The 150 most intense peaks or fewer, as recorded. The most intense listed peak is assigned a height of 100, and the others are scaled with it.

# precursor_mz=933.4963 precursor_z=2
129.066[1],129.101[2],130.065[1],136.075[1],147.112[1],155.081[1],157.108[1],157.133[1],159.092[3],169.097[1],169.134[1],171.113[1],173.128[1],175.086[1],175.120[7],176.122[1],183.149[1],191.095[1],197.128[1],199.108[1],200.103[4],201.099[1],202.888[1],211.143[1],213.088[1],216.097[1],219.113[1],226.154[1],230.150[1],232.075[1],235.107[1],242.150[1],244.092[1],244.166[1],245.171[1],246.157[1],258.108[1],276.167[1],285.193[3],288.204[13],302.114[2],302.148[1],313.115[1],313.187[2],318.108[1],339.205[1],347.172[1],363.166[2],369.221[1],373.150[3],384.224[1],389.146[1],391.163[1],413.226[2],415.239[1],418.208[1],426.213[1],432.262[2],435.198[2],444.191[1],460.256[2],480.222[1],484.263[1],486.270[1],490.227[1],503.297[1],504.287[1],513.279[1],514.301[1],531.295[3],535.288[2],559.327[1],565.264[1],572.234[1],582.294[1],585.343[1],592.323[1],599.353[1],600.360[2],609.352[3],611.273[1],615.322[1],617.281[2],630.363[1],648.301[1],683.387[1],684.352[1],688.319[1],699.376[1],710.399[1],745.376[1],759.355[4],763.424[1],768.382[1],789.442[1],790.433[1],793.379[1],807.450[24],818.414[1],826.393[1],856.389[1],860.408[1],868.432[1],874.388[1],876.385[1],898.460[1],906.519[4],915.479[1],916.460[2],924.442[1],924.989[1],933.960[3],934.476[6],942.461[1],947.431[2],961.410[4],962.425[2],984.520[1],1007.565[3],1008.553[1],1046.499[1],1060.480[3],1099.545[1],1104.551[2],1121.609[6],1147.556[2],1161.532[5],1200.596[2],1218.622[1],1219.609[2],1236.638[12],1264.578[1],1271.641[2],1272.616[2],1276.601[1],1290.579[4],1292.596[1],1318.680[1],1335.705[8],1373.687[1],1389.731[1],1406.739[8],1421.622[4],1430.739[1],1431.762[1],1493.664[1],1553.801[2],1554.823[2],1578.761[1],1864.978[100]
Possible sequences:
  AGALFAVDNTVPTPVHTR [99%]
Modifications: none
Calculated monoisotopic mass: 1864.9795 Da
Precursor mass error: -0.8 ppm
Share of listed intensity explained: 30%
Cleavages seen: 15 of 17
Protein: Cystathionine gamma-synthase (metB3, A0ABY3ZDI7)
Position in protein: 179-196
Neutral mass: 1864.978 Da
Order not shown by the fragments: A1-G2, P14-V15
Fragment assignments: b2 at 129.066; y1-H2O at 157.108; y1 at 175.120; y1 iso1 at 176.122; b3 at 200.103; int(GAL) at 242.150; y2 at 276.167; a4 at 285.193; b4 at 313.187; y3 at 413.226; a5 at 432.262; b5 at 460.256; a6 at 503.297; y9²⁺ at 504.287; b6-H2O at 513.279; b6 at 531.295; y5-NH3 at 592.323; y5 at 609.352; b7 at 630.363; y6 at 710.399; y7-H2O at 789.442; y7 at 807.450; y8 at 906.519; parent-NH3²⁺ at 924.989; y9 at 1007.565; y10 at 1121.609; y11-H2O at 1218.622; y11-NH3 at 1219.609; y11 at 1236.638; y12-NH3 at 1318.680; y12 at 1335.705; y13 at 1406.739; y14 at 1553.801

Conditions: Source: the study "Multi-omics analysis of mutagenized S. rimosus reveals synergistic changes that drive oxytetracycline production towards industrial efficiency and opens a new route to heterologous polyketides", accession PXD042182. Sampled organism(s): Streptomyces rimosus subsp. rimosus. Conditions of this sample: material: cells. Enzyme: trypsin. Note that the instrument was Q Exactive HF. The peak lists were processed by MaxQuant, which moves fragments of known charge to their 1+ m/z.